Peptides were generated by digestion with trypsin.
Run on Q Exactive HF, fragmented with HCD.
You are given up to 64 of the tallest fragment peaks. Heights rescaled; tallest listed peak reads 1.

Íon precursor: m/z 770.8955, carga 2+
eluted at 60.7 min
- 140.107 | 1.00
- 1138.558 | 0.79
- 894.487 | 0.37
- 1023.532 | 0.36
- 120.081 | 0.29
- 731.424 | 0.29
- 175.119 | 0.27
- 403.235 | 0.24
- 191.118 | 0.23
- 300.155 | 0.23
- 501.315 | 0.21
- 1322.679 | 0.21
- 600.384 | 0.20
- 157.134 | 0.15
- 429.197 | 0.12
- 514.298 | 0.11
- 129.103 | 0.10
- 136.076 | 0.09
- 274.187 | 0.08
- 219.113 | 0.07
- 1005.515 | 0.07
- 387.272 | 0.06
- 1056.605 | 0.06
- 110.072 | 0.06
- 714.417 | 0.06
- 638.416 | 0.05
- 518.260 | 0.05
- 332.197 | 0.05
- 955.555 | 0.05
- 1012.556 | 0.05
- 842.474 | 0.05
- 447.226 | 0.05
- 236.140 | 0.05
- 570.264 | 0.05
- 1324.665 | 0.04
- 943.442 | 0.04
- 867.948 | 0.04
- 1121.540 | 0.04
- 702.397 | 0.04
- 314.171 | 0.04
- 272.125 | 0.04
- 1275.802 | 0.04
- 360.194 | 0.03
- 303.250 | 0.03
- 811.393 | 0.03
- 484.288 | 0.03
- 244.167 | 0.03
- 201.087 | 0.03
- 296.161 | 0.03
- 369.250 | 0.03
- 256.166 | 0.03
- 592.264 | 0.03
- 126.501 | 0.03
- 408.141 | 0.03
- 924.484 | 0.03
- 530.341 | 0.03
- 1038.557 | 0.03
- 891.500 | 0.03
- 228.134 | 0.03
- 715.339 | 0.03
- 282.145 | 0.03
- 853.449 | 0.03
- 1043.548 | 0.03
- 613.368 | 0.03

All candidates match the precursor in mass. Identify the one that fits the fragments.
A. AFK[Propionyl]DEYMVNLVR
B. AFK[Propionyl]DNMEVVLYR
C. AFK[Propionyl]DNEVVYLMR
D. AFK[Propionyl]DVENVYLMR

Chosen: A (AFK[Propionyl]DEYMVNLVR).

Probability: 0.90
Interpreted peaks: 120.08 F immonium, 136.08 Y immonium, 175.12 y1, 191.12 a2, 219.11 b2, 228.13 internal-NL, 274.19 y2, 300.16 internal-K[Propionyl]D, 332.20 internal-FK[Propionyl], 387.27 y3, 403.24 b3, 408.14 internal-DEY, 429.20 internal-K[Propionyl]DE, 447.23 internal-FK[Propionyl]D, 484.29 y4-NH3, 501.32 y4, 518.26 b4, 592.26 internal-K[Propionyl]DEY, 600.38 y5, 731.42 y6, 894.49 y7, 1005.52 y8-H2O, 1023.53 y8, 1121.54 y9-NH3, 1138.56 y9, 1322.68 y10